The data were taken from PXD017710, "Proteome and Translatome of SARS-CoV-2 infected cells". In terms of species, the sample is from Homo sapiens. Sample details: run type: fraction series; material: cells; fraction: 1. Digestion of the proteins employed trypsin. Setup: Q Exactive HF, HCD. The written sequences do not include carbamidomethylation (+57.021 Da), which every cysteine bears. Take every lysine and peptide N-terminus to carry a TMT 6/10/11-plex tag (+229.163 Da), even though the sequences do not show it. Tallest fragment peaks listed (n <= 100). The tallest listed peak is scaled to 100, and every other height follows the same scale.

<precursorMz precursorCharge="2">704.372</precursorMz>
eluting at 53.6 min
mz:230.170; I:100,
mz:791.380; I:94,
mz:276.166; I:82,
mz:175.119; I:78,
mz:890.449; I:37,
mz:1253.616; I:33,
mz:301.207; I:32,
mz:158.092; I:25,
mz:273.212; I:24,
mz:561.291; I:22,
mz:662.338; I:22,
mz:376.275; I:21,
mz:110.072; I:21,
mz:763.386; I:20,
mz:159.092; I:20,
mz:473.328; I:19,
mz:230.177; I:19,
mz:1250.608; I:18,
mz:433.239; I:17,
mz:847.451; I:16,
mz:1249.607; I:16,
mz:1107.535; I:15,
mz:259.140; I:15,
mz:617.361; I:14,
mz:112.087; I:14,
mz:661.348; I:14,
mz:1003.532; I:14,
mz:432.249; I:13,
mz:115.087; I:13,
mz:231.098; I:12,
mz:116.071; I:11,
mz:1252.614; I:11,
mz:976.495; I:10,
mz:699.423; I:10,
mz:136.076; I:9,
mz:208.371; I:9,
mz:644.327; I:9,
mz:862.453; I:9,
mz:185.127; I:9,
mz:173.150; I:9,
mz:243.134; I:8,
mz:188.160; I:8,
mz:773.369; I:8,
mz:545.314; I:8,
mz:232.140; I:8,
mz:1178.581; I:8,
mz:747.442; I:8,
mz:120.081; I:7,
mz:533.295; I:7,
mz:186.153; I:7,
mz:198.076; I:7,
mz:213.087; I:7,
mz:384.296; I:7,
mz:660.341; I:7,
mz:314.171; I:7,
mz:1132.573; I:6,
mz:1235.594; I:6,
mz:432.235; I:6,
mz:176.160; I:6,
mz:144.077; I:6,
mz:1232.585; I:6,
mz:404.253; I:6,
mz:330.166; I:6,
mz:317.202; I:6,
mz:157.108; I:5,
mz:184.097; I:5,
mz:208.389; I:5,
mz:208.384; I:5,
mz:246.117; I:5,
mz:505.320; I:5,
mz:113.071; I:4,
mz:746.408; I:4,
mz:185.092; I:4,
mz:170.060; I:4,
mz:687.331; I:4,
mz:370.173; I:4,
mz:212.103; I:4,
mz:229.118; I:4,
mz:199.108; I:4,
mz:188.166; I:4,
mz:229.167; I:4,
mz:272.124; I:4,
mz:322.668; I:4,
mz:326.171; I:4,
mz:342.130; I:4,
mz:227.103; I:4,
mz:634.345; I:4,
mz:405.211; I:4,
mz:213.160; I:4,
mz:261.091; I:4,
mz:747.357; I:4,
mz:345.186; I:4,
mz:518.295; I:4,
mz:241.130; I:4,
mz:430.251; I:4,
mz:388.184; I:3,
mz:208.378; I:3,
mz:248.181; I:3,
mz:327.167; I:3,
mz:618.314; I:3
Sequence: AMETEVLETR
Posterior probability: 0.99
Competing matches: none
Formula: C56[13C]4H103N14[15N]O21S
Monoisotopic mass: 1406.7278 Da
Share of listed intensity explained: 60%
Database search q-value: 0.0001
Source protein: Cleavage stimulation factor subunit 2 tau variant (CSTF2T, Q9H0L4)
Protein positions: 422-431
Species: Homo sapiens
Residues whose order the peaks leave open: none
Fragment ions: 175.119 [y1] | 276.166 [y2] | 405.211 [y3] | 518.295 [y4] | 617.361 [y5] | 746.408 [y6] | 847.451 [y7] | 976.495 [y8] | 1107.535 [y9] | 301.207 [b1] | 432.249 [b2] | 561.291 [b3] | 662.338 [b4] | 791.380 [b5] | 890.449 [b6] | 1003.532 [b7] | 1132.573 [b8] | 157.108 [y1-H2O] | 158.092 [y1-NH3] | 259.140 [y2-NH3] | 388.184 [y3-NH3] | 644.327 [b4-H2O] | 773.369 [b5-H2O] | 273.212 [a1] | 404.253 [a2] | 533.295 [a3] | 634.345 [a4] | 763.386 [a5] | 862.453 [a6] | 213.087 [ET-H2O internal] | 213.160 [VL internal] | 229.118 [EV internal] | 231.098 [ET internal] | 243.134 [LE internal] | 261.091 [ME internal] | 330.166 [TEV internal] | 112.087 [imm(R-NH3)] | 230.170 [whole tag]